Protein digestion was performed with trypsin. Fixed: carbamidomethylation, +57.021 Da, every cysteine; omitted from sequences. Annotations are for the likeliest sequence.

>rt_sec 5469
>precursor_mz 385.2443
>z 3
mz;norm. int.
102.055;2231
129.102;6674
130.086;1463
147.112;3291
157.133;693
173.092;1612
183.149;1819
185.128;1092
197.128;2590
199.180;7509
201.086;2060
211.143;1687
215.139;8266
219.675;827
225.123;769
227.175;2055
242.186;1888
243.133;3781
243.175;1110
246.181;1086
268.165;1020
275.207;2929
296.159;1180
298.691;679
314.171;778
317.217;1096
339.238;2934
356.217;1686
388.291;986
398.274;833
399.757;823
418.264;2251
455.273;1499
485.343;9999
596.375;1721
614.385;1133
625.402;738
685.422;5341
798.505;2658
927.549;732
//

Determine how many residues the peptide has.
Residue count: 10.

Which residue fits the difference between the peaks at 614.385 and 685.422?
The separation is 71.037, consistent with alanine (A) at residue mass 71.037.

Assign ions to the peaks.
102.055 immonium E, 129.102 y1-H2O, 130.086 y1-NH3, 147.112 y1, 157.133 int(LA-CO), 173.092 int(AE-CO), 183.149 int(PL-CO), 185.128 int(LA), 199.180 a2, 201.086 int(AE), 211.143 int(PL), 215.139 int(LE-CO), 225.123 int(LE-H2O), 227.175 b2, 242.186 int(LK), 243.133 int(LE), 243.175 y4++, 275.207 y2, 296.159 int(ELA-H2O), 298.691 y5-H2O++, 314.171 int(ELA), 339.238 int(PLK), 356.217 b3, 388.291 y3, 399.757 y7++, 455.273 y8-H2O++, 485.343 y4, 596.375 y5-H2O, 614.385 y5, 685.422 y6, 798.505 y7, 927.549 y8

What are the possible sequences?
{"LLELAEPLKK": "very high"}

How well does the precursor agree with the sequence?
The m/z should be 385.2445 in theory, so the error is -0.6 ppm.

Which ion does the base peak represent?
Peak m/z 485.343 -> y4: the last 4 residues (PLKK), charge 1+.

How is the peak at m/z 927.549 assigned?
The signal at m/z 927.549 corresponds to y8, namely the last 8 residues (ELAEPLKK), charge 1+.

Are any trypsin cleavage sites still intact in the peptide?
Missed after K9; count 1.